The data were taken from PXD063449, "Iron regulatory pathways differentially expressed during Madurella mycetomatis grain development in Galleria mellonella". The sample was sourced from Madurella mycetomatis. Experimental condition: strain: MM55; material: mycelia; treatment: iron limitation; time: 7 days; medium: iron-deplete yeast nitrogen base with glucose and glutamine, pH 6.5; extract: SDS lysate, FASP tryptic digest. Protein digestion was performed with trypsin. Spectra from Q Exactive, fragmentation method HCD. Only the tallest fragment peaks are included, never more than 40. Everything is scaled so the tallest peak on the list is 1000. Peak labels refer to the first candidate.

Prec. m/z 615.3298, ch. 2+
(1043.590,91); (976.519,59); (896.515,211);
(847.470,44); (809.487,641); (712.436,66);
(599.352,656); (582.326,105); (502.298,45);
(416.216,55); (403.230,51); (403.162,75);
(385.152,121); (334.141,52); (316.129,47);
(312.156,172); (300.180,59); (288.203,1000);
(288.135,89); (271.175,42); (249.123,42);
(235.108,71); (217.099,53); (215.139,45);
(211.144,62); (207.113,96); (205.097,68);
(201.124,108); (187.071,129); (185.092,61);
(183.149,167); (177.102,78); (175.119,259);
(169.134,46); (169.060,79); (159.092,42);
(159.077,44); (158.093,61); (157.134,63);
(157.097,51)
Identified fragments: 175.119 -> y_1+, 288.203 -> y_2+, 403.230 -> y_3+, 502.298 -> y_4+, 599.352 -> y_5+, 300.180 -> y_5++, 712.436 -> y_6+, 809.487 -> y_7+, 896.515 -> y_8+, 1043.590 -> y_9+, 187.071 -> b_2+, 334.141 -> b_3+, 158.093 -> y_1-NH3+, 271.175 -> y_2-NH3+, 582.326 -> y_5-NH3+, 169.060 -> b_2-H2O+, 316.129 -> b_3-H2O+, 403.162 -> b_4-H2O+, 159.077 -> a_2+, 157.097 -> int(SP-CO), 177.102 -> int(GF-CO), 183.149 -> int(PL-CO), 185.092 -> int(SP), 205.097 -> int(GF), 207.113 -> int(FS-CO), 211.144 -> int(PL), 217.099 -> int(FS-H2O), 235.108 -> int(FS), 312.156 -> int(PVD)
Peptide: EGFSPLPVDIR
Match confidence: 0.99
PTMs: none
Molecular formula: C56H88N14O17
Calculated mass: 1228.6452 Da
Precursor error: -0.1 ppm
Intensity explained: 87%
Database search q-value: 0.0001
From protein: Bud site selection protein RAX2 (MMYC01_206495, A0A175W3Z0)
Protein's organism: Madurella mycetomatis
Measured neutral mass: 1228.645 Da